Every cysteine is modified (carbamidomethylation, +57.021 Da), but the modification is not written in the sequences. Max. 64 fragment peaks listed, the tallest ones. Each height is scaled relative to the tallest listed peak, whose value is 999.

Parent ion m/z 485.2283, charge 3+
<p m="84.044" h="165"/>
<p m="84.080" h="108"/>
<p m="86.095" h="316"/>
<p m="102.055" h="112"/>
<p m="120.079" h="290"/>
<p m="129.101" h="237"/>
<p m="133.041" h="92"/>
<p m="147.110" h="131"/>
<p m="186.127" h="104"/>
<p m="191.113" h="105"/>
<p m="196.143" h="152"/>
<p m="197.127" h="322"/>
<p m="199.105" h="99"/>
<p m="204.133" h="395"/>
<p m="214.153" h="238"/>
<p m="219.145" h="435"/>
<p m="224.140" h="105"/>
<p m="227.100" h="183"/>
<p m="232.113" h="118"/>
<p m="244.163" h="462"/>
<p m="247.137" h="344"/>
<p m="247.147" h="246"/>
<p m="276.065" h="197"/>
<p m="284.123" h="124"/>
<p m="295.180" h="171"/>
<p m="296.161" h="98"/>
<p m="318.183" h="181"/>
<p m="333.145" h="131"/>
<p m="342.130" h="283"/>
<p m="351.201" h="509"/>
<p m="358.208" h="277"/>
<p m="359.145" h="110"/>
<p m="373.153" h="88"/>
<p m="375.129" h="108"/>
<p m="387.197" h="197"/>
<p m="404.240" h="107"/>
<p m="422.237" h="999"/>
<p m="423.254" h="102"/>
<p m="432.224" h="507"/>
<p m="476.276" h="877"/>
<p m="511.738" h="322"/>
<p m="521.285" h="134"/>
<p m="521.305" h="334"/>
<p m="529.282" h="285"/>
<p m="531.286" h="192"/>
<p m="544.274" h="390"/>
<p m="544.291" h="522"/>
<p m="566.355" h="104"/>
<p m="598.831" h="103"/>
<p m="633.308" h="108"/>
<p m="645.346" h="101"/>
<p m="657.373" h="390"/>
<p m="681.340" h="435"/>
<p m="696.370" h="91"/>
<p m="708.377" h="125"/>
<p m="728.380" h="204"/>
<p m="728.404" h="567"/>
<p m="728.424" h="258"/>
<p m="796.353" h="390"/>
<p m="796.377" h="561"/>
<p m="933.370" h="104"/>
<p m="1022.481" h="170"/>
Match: VFANPEDCVAFGK, 0.99
PTMs: only the fixed ones
Formula: C65H96N16O20S
Calculated monoisotopic mass: 1452.6708 Da
Bonds covered: 11 of 12
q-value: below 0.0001
From protein: Microsomal glutathione S-transferase 1 (MGST1, P10620)
Protein positions: 43-55
Neutral mass: 1452.663 Da
Peak identities: 422.237 y4, 796.377 y7, 351.201 y3, 432.224 b4, 219.145 a2, 681.340 y6, 204.133 y2, 521.305 y5, 511.738 y9^2+, 120.079 imm F, 529.282 b5, 342.130 internal PED, 247.147 b2, 129.101 y1-H2O, 318.183 b3, 1022.481 y9, 84.044 imm E-H2O, 147.110 y1, 102.055 imm E, 84.080 imm K-NH3, 933.370 b8, 133.041 imm C(cam)

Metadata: The sample is from Homo sapiens. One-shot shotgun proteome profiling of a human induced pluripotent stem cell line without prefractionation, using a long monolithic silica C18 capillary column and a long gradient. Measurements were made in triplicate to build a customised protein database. Recorded for this sample: strain: 201B7 induced pluripotent stem cell line (passage 32); material: cell lysate tryptic digest. Protein cleavage by trypsin. Source instrument: TripleTOF 5600.